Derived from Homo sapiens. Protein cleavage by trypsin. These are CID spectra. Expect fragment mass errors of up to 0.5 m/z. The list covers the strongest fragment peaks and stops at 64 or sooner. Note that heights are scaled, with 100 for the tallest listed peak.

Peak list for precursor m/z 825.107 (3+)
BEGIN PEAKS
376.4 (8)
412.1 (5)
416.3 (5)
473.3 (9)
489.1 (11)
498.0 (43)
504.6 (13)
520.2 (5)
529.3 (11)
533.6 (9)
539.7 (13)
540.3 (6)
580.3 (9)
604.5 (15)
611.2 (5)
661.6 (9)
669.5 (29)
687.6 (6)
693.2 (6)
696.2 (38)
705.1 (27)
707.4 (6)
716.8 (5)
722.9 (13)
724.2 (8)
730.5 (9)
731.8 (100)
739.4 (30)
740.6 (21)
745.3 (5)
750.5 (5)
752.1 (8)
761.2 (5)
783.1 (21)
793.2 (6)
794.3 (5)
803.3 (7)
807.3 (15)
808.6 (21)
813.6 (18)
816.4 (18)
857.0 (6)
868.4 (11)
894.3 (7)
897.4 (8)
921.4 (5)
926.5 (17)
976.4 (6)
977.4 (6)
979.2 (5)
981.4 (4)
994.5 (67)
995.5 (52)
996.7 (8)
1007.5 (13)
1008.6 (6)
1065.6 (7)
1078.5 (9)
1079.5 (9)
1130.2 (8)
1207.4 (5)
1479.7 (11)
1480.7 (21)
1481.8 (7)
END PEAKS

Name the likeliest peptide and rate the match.
[TMT6plex]-SVYEADLAENSAPGTPILQLR (99%)

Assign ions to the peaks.
498.0  y(9)++
529.3  y(4)
533.6  y(10)++
661.6  b(10)++
696.2  b(11)-H2O++
705.1  b(11)++
731.8  b(12)-H2O++
739.4  y(6)
808.6  b(14)-H2O++
868.4  b(15)++
894.3  b(6)
897.4  y(8)
994.5  y(9)
995.5  y(9) isotope
1007.5  b(7)
1008.6  b(7) isotope
1065.6  y(10)
1078.5  b(8)
1079.5  y(20)++
1207.4  b(9)
1479.7  b(12)

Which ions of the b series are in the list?
b6, b7, b8, b9, b10, b11, b12 and b15.